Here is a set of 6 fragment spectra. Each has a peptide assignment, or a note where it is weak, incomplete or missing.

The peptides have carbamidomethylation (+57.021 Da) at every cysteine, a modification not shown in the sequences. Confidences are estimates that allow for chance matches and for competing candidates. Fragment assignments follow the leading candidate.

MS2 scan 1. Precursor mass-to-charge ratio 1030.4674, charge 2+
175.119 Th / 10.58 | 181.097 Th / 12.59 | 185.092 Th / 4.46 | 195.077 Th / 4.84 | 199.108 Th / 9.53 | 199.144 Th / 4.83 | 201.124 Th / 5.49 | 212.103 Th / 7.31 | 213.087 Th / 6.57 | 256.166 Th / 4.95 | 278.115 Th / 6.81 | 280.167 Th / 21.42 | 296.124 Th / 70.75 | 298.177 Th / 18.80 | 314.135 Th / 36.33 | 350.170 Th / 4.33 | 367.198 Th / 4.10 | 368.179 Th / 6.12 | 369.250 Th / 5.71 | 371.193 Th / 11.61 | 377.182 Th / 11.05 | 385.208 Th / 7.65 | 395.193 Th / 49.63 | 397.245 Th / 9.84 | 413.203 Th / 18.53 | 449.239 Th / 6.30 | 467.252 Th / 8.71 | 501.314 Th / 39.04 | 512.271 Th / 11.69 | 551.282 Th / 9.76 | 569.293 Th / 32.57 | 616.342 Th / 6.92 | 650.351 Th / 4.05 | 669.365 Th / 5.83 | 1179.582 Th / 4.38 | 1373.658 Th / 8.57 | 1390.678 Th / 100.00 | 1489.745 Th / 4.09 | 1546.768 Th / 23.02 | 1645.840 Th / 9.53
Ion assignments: 175.12 is y_1, 201.12 is a_2
Suggested sequence: DLDVGSYPYLAEVNDM[Oxidation]SR (low)
Neutral mass: 2058.920 Da

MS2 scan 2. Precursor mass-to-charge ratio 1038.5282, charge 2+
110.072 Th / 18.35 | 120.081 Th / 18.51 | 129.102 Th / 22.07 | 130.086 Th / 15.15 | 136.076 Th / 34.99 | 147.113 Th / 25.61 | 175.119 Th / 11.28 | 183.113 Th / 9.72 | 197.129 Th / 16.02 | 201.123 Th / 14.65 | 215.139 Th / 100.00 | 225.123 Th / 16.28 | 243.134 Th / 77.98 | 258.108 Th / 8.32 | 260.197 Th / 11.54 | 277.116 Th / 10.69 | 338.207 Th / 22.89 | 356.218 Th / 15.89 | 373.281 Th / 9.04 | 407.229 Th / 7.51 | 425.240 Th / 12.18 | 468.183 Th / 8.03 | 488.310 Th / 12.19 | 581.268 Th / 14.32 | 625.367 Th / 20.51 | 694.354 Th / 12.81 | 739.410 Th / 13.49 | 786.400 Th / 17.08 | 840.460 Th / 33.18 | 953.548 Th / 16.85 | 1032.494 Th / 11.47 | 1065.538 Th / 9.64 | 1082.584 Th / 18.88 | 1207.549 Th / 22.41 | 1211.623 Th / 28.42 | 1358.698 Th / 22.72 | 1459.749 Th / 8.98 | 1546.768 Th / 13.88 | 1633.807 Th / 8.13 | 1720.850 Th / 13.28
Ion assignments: 110.07 is immonium H, 120.08 is immonium F, 129.10 is y_1-H2O, 130.09 is y_1-NH3, 147.11 is y_1, 183.11 is int(LS-H2O), 201.12 is int(LS), 215.14 is a_2, 225.12 is b_2-H2O, 243.13 is b_2, 260.20 is y_2, 277.12 is int(FE), 338.21 is b_3-H2O, 356.22 is b_3, 373.28 is y_3, 425.24 is b_4-H2O, 468.18 is int(TNHD), 488.31 is y_4, 625.37 is y_5, 739.41 is y_6, 840.46 is y_7, 953.55 is y_8, 1082.58 is y_9, 1211.62 is y_10, 1358.70 is y_11, 1459.75 is y_12, 1546.77 is y_13, 1633.81 is y_14, 1720.85 is y_15
Suggested sequence: EILSSSTFEEITNHDLLK (high)
Modified residues: none
Matched intensity: 79%
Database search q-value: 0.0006
Neutral mass: 2075.042 Da

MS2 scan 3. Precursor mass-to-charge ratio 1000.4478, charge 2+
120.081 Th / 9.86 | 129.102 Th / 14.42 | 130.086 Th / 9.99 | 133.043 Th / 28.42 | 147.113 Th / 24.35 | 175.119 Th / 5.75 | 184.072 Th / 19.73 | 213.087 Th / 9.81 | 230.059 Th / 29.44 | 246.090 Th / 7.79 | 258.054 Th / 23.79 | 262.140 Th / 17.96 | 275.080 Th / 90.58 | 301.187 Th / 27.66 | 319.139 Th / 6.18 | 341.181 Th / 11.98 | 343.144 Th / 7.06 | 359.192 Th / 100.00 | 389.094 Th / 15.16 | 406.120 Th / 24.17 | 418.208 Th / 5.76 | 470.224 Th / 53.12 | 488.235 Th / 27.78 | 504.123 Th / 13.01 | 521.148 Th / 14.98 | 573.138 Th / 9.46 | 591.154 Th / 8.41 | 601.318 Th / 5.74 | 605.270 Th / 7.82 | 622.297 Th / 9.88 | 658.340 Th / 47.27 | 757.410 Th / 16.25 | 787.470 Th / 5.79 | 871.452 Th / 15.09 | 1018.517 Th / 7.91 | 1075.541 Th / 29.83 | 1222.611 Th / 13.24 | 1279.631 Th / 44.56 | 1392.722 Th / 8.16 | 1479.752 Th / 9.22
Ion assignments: 120.08 is immonium F, 129.10 is y_1-H2O, 130.09 is y_1-NH3, 133.04 is a_1, 147.11 is y_1, 213.09 is int(PD), 246.09 is int(NM), 258.05 is b_2-NH3, 262.14 is y_2, 275.08 is b_2, 319.14 is int(GFN), 341.18 is y_3-H2O, 359.19 is y_3, 389.09 is b_3-NH3, 406.12 is b_3, 418.21 is int(GFNV), 470.22 is y_4-H2O, 488.24 is y_4, 504.12 is b_4-NH3, 521.15 is b_4, 591.15 is b_5-NH3, 601.32 is y_5, 658.34 is y_6, 757.41 is y_7, 871.45 is y_8, 1018.52 is y_9, 1075.54 is y_10, 1222.61 is y_11, 1279.63 is y_12, 1392.72 is y_13, 1479.75 is y_14
Suggested sequence: CNMDSLGFGFNVGIEPDK (high)
Modified residues: only the fixed ones
Matched intensity: 85%
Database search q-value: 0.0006
Neutral mass: 1998.881 Da

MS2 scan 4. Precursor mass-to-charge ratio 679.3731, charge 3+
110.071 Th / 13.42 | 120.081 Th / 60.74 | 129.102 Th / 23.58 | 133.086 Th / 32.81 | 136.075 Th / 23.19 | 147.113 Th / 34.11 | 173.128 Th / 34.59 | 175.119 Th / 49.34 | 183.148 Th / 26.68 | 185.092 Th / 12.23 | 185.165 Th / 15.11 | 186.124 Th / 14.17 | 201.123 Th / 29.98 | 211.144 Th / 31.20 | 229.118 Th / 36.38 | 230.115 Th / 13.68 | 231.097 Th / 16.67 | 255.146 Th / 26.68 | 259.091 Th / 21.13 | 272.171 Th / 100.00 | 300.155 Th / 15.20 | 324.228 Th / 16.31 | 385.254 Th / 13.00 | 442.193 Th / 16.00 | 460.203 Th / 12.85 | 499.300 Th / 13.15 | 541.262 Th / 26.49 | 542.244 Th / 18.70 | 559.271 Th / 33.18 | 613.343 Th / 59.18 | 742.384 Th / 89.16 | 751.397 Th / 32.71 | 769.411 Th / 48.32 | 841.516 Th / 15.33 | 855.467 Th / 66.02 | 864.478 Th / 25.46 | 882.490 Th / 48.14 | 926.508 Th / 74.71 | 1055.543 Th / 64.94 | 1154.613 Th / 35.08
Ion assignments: 175.12 is y_1, 183.15 is int(PL-CO), 201.12 is int(EV-CO), 211.14 is int(PL), 229.12 is int(EV), 230.12 is b_2, 231.10 is int(TE), 255.15 is y_2-NH3, 272.17 is y_2, 300.16 is int(VEA), 324.23 is int(PLI), 385.25 is y_3, 442.19 is b_4-H2O, 460.20 is b_4, 499.30 is y_4, 541.26 is b_5-H2O, 542.24 is b_5-NH3, 559.27 is b_5, 613.34 is y_5, 742.38 is y_6, 751.40 is b_7-H2O, 769.41 is b_7, 855.47 is y_7, 864.48 is b_8-H2O, 882.49 is b_8, 926.51 is y_8, 1055.54 is y_9, 1154.61 is y_10
Suggested sequence: QTTEVPLIVEALENNLPR (high)
Modified residues: none
Matched intensity: 78%
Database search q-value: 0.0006
Neutral mass: 2035.097 Da

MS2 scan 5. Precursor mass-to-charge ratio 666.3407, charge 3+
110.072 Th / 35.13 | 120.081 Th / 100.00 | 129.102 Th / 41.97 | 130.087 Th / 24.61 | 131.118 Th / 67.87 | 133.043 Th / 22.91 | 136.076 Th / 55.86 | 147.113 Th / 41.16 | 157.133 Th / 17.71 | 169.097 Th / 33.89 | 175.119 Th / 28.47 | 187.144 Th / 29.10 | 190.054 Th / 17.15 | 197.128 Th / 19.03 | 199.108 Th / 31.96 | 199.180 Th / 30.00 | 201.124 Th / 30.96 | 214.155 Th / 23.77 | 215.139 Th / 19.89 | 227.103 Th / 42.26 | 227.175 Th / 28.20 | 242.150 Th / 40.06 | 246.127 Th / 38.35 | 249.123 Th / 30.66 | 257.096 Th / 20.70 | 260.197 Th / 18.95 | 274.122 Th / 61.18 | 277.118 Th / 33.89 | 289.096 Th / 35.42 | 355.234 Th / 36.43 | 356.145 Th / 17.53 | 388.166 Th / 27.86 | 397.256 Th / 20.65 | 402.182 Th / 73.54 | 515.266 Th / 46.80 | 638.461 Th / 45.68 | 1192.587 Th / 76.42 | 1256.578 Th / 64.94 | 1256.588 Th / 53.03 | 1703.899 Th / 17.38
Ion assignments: 110.07 is immonium H, 129.10 is y_1-H2O, 130.09 is y_1-NH3, 133.04 is immonium C(cam), 147.11 is y_1, 246.13 is a_2, 260.20 is y_2, 274.12 is b_2, 355.23 is int(QLI), 356.15 is int(PEE), 397.26 is y_3, 402.18 is b_3, 515.27 is b_4, 1192.59 is y_10-CH4SO, 1256.58 is y_10
Suggested sequence: LCQLILPEEELM[Oxidation]DHLK (fairly high)
Modified residues: oxidation on M12
Matched intensity: 41%
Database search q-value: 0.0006
Neutral mass: 1996.000 Da

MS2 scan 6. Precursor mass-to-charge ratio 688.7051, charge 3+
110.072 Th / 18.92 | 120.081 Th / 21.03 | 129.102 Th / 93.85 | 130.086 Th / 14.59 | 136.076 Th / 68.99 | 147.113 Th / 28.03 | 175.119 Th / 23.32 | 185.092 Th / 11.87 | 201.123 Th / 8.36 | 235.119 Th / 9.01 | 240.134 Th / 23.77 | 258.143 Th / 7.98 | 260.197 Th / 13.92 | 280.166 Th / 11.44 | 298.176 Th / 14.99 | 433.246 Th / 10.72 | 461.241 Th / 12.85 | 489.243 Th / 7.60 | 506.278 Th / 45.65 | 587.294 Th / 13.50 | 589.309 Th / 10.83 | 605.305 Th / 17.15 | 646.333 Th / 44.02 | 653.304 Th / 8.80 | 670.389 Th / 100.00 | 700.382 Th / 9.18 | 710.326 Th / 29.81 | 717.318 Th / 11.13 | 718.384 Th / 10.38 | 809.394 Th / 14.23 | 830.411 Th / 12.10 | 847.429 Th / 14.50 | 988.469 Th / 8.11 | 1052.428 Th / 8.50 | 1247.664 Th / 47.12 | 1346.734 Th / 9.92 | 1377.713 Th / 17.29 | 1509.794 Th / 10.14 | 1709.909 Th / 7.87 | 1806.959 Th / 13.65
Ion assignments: 129.10 is y_1-H2O, 130.09 is y_1-NH3, 136.08 is immonium Y, 147.11 is y_1, 240.13 is b_2-H2O, 258.14 is b_2, 260.20 is y_2, 280.17 is int(PSL-H2O), 298.18 is int(PSL), 461.24 is int(PSLY), 718.38 is b_6, 1247.66 is y_10, 1346.73 is y_11, 1509.79 is y_12, 1709.91 is y_14, 1806.96 is y_15
Suggested sequence: KEPSLYVPIDRDDYLLK (fairly high)
Modified residues: none
Matched intensity: 45%
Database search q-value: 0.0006
Neutral mass: 2063.093 Da

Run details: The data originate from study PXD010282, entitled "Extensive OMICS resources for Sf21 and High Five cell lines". The study covers Spodoptera frugiperda and Trichoplusia ni. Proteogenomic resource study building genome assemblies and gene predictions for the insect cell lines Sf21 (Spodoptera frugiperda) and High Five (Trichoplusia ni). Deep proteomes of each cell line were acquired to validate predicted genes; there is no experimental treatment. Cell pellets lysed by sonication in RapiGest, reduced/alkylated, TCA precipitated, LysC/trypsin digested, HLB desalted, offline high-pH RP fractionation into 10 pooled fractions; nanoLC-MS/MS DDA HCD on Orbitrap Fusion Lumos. Proteins were subjected to digestion with trypsin. Fragments with a clear isotope pattern were recalculated as singly charged ions.